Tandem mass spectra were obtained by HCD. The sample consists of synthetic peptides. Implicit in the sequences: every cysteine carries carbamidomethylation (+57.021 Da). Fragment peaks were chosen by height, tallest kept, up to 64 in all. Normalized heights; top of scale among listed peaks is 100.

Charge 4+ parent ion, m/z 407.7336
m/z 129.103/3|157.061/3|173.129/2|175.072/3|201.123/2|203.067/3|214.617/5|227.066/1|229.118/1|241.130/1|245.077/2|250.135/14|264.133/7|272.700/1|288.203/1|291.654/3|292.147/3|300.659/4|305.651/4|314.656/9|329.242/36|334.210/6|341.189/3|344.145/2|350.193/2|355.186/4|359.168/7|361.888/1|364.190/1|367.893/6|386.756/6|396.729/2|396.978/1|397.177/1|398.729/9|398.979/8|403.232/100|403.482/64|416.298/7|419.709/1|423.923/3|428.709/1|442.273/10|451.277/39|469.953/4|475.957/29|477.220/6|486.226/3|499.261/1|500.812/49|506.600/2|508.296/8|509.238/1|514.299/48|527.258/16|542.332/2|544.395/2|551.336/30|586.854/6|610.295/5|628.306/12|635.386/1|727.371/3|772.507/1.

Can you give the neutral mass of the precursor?
Neutral mass = 4 × (m/z − 1.00728) = 1626.905 Da.

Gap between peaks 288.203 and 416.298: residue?
The spacing comes out at 128.095. That corresponds to lysine (K), residue mass 128.095.

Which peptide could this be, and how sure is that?
SDRPATVEDLKKLR [very strong, 99%]

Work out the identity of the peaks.
173.129 internal TV-28 | 175.072 a2 | 201.123 internal TV | 203.067 b2 | 227.066 internal ED-18 | 229.118 internal VE | 245.077 internal ED | 264.133 b5^2 | 272.700 y4^2 | 288.203 y2 | 305.651 b6-18^2 | 314.656 b6^2 | 329.242 y5^2 | 334.210 y8^3 | 344.145 internal VED | 355.186 b7-18^2 | 359.168 b3 | 364.190 b7^2 | 367.893 y9^3 | 386.756 y6^2 | 403.232 prec-18^4 | 403.482 prec-17^4 | 416.298 y3 | 419.709 b8-18^2 | 423.923 y11^3 | 428.709 b8^2 | 442.273 y7-18^2 | 451.277 y7^2 | 475.957 y12^3 | 477.220 b9-18^2 | 486.226 b9^2 | 499.261 a5 | 500.812 y8^2 | 514.299 y13^3 | 527.258 b5 | 542.332 y9-18^2 | 544.395 y4 | 551.336 y9^2 | 586.854 y10^2 | 610.295 b6-18 | 628.306 b6 | 635.386 y11^2 | 727.371 b7 | 772.507 y6

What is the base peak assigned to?
m/z 403.232 represents prec-18^4, namely the whole peptide after loss of water.

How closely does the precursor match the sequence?
Expected m/z 407.7336; deviation 0.0 ppm.